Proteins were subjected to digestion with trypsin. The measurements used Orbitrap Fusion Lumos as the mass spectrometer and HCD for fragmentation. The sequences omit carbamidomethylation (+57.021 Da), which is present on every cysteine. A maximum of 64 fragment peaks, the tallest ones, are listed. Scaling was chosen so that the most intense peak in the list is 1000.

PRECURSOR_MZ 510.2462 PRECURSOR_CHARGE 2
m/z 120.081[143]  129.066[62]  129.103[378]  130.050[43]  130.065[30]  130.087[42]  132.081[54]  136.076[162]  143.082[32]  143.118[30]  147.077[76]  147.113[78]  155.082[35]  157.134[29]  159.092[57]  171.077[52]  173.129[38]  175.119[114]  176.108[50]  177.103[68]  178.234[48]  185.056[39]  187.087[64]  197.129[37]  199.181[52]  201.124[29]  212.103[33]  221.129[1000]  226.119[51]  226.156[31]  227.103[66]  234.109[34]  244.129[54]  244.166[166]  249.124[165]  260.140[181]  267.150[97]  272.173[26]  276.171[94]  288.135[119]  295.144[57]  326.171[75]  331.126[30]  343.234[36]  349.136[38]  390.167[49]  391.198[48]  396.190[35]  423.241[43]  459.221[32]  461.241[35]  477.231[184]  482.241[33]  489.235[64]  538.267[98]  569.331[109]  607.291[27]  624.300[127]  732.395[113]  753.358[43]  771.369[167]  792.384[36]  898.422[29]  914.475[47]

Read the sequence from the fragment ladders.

The precursor at m/z 510.2462 with charge 2+ has a neutral mass of 1018.478 Da.

The y ladder begins at 19.018 (water plus a proton) and is read from the C-terminus:
y1 147.077: +128.059 = Q
y2 234.109: +87.032 = S
y3 349.136: +115.027 = D
y4 477.231: +128.095 = K
y5 624.300: +147.069 = F
y6 771.369: +147.069 = F
From: last y ion; to: whole peptide (MH+); difference: 248.12 = maybe F + T; order not shown

b ions in order from the N-terminus, measured from a proton (1.007):
b2 249.124: +248.117 = maybe F + T; order not shown
b3 396.190: +147.066 = F

Result: (248.117 Da)FFKDSQ, incomplete where a mass is shown.

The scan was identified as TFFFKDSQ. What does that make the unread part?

248.117 = TF (calculated 248.116)
Calculated mass 1018.476 Da; observed 1018.478 Da.

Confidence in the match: 99%
Fragment annotation: 120.081 Imm-F, 129.066 y1-H2O, 130.050 y1-NH3, 147.077 y1, 221.129 a2, 234.109 y2, 249.124 b2, 331.126 y3-H2O, 349.136 y3, 391.198 internal FKD, 396.190 b3, 423.241 internal FFK, 459.221 y4-H2O, 477.231 y4, 538.267 internal FFKD, 624.300 y5, 753.358 y6-H2O, 771.369 y6